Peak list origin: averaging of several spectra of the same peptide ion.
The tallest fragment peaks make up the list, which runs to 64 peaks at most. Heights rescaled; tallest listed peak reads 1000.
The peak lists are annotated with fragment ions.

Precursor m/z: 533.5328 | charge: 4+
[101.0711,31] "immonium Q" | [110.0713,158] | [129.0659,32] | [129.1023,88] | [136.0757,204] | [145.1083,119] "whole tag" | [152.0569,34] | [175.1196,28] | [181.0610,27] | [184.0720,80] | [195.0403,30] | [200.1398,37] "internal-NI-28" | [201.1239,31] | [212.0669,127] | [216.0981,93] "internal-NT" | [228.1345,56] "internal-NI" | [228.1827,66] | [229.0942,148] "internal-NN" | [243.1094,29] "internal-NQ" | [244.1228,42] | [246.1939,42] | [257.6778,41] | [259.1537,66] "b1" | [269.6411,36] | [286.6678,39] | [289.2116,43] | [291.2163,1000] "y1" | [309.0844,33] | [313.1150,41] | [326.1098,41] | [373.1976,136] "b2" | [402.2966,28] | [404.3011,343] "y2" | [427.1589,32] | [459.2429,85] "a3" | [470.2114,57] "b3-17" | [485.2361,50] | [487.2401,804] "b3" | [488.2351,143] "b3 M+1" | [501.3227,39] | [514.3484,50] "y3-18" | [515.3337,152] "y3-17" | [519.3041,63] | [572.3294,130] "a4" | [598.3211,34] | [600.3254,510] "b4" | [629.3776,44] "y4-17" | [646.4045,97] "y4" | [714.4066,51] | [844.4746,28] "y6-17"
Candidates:
* [+144.1021]-NNNIINNNTNNTNQIK[+144.1021] (0.90)

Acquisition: The biological source of the sample is Plasmodium falciparum. Fragmentation mode: HCD.